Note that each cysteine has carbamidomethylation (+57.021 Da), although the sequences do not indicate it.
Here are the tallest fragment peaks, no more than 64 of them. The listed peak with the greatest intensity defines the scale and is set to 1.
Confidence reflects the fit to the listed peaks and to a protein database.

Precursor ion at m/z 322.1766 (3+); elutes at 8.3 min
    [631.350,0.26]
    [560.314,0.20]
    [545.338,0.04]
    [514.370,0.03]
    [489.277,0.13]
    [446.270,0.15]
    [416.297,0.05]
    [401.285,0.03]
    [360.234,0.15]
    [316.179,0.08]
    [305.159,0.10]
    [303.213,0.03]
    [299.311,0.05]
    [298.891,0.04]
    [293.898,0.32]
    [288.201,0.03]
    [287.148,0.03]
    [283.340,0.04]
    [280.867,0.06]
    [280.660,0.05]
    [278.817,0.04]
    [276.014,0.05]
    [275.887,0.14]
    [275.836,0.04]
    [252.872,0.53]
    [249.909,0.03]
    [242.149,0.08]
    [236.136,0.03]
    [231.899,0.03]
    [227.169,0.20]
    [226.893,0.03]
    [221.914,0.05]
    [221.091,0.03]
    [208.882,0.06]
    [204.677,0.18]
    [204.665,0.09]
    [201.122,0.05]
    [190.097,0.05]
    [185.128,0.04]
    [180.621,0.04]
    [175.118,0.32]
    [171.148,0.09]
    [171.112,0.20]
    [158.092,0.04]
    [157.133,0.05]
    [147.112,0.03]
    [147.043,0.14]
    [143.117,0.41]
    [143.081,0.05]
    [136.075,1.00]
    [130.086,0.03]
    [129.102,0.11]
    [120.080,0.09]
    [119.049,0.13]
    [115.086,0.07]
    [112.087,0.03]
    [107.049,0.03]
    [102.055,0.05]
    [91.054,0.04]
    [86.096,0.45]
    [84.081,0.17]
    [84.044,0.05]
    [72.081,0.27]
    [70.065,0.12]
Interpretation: YGLAAEGKR (confidence 99%)
Mods: none
Molecular formula: C42H69N13O13
Calculated monoisotopic mass: 963.5138 Da
Error: -6.0 ppm
Source protein: Myosin-binding protein C, cardiac-type (Mybpc3, O70468)
Protein positions: 55-63
Taxon: Mus musculus
Order not fixed by the main ion series: Y1-G2
Interpreted peaks: 84.044: immonium E-H2O, 84.081: immonium K-NH3, 86.096: immonium L/I, 102.055: immonium E, 112.087: immonium R-NH3, 136.075: immonium Y, 158.092: y1-NH3, 175.118: y1, 180.621: y3++, 221.091: b2, 236.136: y4-H2O++, 242.149: internal GLA, 280.660: y5++, 303.213: y2, 316.179: y6++, 360.234: y3, 489.277: y4, 560.314: y5, 631.350: y6

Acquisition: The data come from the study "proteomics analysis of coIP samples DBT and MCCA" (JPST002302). Species sampled: Mus musculus. Experimental condition: treatment: anti-DBT antibody pull-down. The peptides come from proteins digested with trypsin. The mass spectrometer used was Q Exactive, with HCD as the fragmentation method.